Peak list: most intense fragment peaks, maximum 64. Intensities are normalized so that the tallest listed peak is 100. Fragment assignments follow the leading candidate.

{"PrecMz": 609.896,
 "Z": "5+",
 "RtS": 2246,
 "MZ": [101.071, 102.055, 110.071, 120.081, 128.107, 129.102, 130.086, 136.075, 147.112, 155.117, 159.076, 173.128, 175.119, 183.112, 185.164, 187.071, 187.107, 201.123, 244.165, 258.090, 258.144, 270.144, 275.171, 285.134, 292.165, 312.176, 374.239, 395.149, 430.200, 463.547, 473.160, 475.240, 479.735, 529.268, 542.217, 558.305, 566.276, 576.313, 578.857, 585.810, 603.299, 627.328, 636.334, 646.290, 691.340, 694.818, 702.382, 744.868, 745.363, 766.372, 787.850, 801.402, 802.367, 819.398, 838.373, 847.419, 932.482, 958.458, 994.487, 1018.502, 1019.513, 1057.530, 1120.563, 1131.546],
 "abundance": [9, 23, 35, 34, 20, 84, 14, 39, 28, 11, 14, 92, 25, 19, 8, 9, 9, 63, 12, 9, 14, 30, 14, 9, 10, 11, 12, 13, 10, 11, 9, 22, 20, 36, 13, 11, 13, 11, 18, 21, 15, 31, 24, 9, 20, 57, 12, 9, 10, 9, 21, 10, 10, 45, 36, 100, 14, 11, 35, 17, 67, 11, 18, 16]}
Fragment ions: 101.07 -> immonium Q; 102.06 -> immonium E; 110.07 -> immonium H; 120.08 -> immonium F; 136.08 -> immonium Y; 159.08 -> int. TG; 173.13 -> int. TV-CO; 175.12 -> y1; 183.11 -> int. TV-H2O; 187.07 -> int. GE; 201.12 -> int. TV; 258.09 -> int. PC(cam); 258.14 -> int. VTG; 285.13 -> int. HF; 292.17 -> b2; 312.18 -> y2; 395.15 -> int. PC(cam)H; 430.20 -> b7++; 463.55 -> y10+++; 475.24 -> y3; 479.74 -> b8++; 529.27 -> b9++; 542.22 -> int. PC(cam)HF; 566.28 -> y8++; 585.81 -> b10++; 603.30 -> y4; 627.33 -> b11-H2O++; 636.33 -> b11++; 646.29 -> y9++; 694.82 -> y10++; 787.85 -> y12++; 838.37 -> y13++; 847.42 -> y6; 958.46 -> b8; 994.49 -> y7; 1057.53 -> b9; 1131.55 -> y8
Top hit: YKAEEHTVVLTVTGEPC(cam)HFPFQYHR
Posterior probability: 99%
Mods: carbamidomethylation on C17
Theoretical neutral mass: 3044.4603 Da
Share of listed intensity explained: 64%
Bonds covered: 17 of 24
From protein: Coagulation factor XII (F12, P00748)
Organism: Homo sapiens
Neutral mass: 3044.444 Da

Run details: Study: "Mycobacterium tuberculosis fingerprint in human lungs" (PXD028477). Species in the dataset: Homo sapiens and Mycobacterium tuberculosis H37Rv. Conditions of this sample: material: exhaled breath condensate; extract: total protein, trypsin digest. Protein digestion was performed with trypsin. Data acquired on Q Exactive HF-X.